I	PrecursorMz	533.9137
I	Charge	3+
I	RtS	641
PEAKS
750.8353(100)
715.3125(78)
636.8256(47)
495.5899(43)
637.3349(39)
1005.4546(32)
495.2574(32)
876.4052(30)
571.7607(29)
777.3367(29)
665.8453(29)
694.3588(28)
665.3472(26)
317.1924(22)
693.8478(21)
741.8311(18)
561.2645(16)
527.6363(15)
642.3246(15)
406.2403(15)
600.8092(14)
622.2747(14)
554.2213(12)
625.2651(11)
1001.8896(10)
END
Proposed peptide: VADATHEVSEEDAAR (confidence 99%)
Monoisotopic mass: 1598.7172 Da
Error: +1.3 ppm
Cleavages seen: 9 of 14
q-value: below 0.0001
Source protein: Regulatory protein RecX (recX, Q8VQX6)
Species: Myxococcus xanthus
Observed mass: 1598.719 Da
Peak annotations:
m/z 317.1924: y3
m/z 561.2645: y5
m/z 571.7607: y10++
m/z 622.2747: y11++
m/z 715.3125: y13++
m/z 741.8311: y14-H2O++
m/z 750.8353: y14++
m/z 777.3367: y7
m/z 876.4052: y8
m/z 1005.4546: y9

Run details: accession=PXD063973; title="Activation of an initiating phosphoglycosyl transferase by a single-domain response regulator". Biological source: Myxococcus xanthus DK 1622. Sample details: strain: DK1622 background; material: cells. The enzyme used for digestion was trypsin. Run on Orbitrap Exploris 480, fragmented with HCD.